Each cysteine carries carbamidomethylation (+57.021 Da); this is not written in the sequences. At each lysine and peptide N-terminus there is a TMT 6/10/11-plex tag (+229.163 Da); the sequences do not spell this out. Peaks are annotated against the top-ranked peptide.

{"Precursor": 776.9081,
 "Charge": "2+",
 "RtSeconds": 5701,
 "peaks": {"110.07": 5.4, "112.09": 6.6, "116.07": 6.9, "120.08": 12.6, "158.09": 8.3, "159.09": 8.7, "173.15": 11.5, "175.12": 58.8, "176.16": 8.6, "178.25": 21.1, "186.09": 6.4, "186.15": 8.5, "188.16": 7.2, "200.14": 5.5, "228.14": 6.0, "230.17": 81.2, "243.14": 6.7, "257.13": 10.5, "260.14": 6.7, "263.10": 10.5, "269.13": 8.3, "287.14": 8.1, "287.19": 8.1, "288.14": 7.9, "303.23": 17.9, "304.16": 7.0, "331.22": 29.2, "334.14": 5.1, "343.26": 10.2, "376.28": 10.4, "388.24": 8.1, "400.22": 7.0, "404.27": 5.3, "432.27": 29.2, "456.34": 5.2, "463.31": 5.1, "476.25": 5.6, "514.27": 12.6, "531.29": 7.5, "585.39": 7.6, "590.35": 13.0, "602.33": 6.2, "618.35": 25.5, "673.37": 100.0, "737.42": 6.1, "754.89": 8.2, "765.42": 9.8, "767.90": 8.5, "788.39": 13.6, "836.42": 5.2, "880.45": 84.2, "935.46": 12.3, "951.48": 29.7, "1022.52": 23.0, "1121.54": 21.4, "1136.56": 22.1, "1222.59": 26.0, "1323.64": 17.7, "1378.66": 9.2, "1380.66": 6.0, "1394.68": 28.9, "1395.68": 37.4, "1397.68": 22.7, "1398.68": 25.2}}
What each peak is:
y1 +R 175.12
y2 +E 304.16
y4 +NL 531.29
y5 +A 602.33
y6 +A 673.37
y7 +D 788.39
y8 +F 935.46
y9 +W 1121.54
y10 +T 1222.59
b1 +T 331.22
b2 +T 432.27
b3 +W 618.35
b4 +F 765.42
b5 +D 880.45
b6 +A 951.48
b7 +A 1022.52
b8 +N 1136.56
y1-NH3 158.09
y2-NH3 287.14
y3-NH3 400.22
y4-NH3 514.27
a1 303.23
a2 404.27
a3 590.35
a4 737.42
parent-H2O^2+ 767.90
internal AN 186.09
internal NL-CO 200.14
internal NL 228.14
internal LE 243.14
internal AAN 257.13
internal TW-CO 260.14
internal FD 263.10
internal TW 288.14
internal FDA 334.14
Imm-R-NH3 112.09
Imm-F 120.08
Imm-W 159.09
intact tag 230.17
Possible sequences:
1. TTWFDAANLER (almost certain)
Chemical formula: C67[13C]4H106N17[15N]O21
Error: +8.5 ppm
Backbone bonds with an ion: 10 of 10
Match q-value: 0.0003
Source protein: VanW family protein (Dhaf_4437, B8FVP0)
Residues: 224-234
Organism: Desulfitobacterium hafniense
Observed mass: 1551.802 Da
Stretches of unproven order: none

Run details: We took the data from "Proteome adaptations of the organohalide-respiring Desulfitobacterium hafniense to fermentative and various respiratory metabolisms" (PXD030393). Source species: Desulfitobacterium hafniense DCB-2. Conditions of this sample: strain: DCB-2; material: cells; extract: OFF-Gel peptide fraction; fraction: 02. The protein sample was treated with trypsin for digestion. Spectra were recorded on Orbitrap Fusion Lumos using HCD fragmentation.